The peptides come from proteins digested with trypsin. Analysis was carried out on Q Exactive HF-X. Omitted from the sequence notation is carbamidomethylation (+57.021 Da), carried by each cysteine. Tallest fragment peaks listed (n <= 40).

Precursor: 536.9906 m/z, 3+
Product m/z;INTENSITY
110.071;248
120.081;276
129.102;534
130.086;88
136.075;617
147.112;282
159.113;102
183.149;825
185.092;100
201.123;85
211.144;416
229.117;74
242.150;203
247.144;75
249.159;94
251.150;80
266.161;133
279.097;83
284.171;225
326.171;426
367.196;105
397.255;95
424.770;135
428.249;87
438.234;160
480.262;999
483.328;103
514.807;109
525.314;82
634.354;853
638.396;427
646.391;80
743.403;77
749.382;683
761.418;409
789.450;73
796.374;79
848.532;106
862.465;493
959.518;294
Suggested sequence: KIQLYDPILQIHK
Estimated probability: 0.90
Formula: C76H125N19O19
Calculated monoisotopic mass: 1607.9399 Da
Bond coverage: 8 of 12
Measured neutral mass: 1607.950 Da
Residues whose order the peaks leave open: K1-L4, P7-I8
Peaks accounted for: 136.075 is imm(Y), 129.102 is y1-H2O, 638.396 is y5, 326.171 is int DPI, 761.418 is b6, 147.112 is y1, 110.071 is imm(H), 284.171 is y2, 424.770 is y7 2+, 266.161 is y2-H2O, 848.532 is y7, 483.328 is b4, 397.255 is y3, 130.086 is y1-NH3, 525.314 is y4, 646.391 is b5, 743.403 is b6-H2O